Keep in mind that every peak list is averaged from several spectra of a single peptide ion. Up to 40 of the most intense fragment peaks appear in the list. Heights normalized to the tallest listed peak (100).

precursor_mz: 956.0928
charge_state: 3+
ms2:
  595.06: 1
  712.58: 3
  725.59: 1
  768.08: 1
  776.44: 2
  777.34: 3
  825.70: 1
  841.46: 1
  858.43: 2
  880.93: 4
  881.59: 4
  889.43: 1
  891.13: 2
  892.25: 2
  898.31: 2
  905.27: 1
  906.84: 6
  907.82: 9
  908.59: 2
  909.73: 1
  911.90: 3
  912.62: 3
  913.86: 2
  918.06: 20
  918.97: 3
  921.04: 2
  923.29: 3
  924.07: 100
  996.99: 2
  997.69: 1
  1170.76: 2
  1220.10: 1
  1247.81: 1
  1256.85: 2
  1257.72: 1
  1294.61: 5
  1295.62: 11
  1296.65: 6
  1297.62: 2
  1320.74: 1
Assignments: nothing assigned
Sequences that fit: no reliable match

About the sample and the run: Sampled organism(s): Plasmodium falciparum. MS/MS fragmentation: CID. MS2 resolution: low (0.5 m/z tolerance).